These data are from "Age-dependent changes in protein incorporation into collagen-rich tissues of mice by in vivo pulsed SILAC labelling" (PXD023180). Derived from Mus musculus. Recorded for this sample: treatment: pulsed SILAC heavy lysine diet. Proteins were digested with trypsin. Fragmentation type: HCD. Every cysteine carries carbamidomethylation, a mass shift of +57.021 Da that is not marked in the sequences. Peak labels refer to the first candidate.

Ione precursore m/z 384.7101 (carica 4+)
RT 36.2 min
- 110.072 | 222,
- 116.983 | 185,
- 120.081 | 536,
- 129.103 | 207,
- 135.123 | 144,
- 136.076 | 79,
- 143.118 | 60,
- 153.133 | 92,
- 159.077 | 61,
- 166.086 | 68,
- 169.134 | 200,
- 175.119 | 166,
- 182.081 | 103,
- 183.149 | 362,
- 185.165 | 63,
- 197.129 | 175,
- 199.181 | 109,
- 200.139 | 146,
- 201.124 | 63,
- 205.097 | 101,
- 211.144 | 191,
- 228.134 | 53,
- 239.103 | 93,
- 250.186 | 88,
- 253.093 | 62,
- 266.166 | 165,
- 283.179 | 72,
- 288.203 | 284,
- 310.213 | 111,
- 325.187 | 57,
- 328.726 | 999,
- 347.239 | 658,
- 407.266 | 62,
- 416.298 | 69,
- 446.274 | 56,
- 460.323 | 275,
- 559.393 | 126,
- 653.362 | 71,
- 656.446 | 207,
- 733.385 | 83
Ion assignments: 110.072 -> H immonium, 175.119 -> y1, 183.149 -> a2, 200.139 -> y3-NH3++, 211.144 -> b2, 266.166 -> y4++, 288.203 -> y2, 325.187 -> b3, 416.298 -> y3, 733.385 -> y6
First choice: PLNIDHLSDDKLR
Match confidence: 99%
Modified residues: none
Molecular formula: C66H110N20O22
Monoisotopic mass: 1534.8104 Da
Precursor error: +0.6 ppm
Explained intensity: 25%
Bonds covered: 7 of 12
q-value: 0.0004
Measured neutral mass: 1534.811 Da
Residues whose order the peaks leave open: P1-L2, I4-L7, S8-D9